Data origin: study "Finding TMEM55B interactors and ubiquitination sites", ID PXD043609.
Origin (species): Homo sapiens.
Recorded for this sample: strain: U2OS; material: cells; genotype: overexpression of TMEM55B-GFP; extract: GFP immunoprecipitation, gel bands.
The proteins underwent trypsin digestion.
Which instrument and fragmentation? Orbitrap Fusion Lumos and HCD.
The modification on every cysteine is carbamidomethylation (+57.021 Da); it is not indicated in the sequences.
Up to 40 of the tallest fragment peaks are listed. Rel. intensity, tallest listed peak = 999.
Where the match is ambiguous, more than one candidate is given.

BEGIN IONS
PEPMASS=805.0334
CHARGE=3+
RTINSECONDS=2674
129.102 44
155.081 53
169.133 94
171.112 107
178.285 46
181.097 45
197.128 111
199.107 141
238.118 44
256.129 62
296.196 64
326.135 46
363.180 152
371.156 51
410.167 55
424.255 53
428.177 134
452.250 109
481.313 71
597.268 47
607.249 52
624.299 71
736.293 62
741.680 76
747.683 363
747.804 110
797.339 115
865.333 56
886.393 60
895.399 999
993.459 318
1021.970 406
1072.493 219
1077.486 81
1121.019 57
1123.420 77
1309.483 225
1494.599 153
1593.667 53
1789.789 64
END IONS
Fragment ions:
m/z 363.180: y3
m/z 607.249: y5
m/z 736.293: y6
m/z 865.333: y7
m/z 1123.420: y9
m/z 1309.483: y11
m/z 1494.599: y13
m/z 747.804: y13 2+
m/z 1593.667: y14
m/z 797.339: y14 2+
m/z 1789.789: y16
m/z 895.399: y16 2+
m/z 993.459: y18 2+
m/z 1021.970: y19 2+
m/z 1072.493: y20 2+
m/z 1121.019: y21 2+
m/z 747.683: y21 3+
m/z 371.156: b4
m/z 428.177: b5
m/z 624.299: b7
m/z 886.393: y16-H2O 2+
m/z 410.167: b5-H2O
m/z 155.081: internal GP
m/z 169.133: internal PV-CO
m/z 171.112: internal PT-CO
m/z 181.097: internal PT-H2O
m/z 197.128: internal PV
m/z 199.107: internal PT
m/z 238.118: internal PTG-H2O
m/z 256.129: internal PTG
m/z 296.196: internal VPV
m/z 452.250: internal PTGPV
m/z 481.313: internal PVVGK
Peptide matches:
1) GDPTGPVPVVGKGEEEEEEDGMR (confidence 99%)
Mods: none
Molecular formula: C99H157N27O41S
Calculated monoisotopic mass: 2412.0751 Da
Intensity explained: 92%
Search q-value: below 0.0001
Protein: Ras and Rab interactor 3 (RIN3, Q8TB24)
Location: 11-33
Observed mass: 2412.078 Da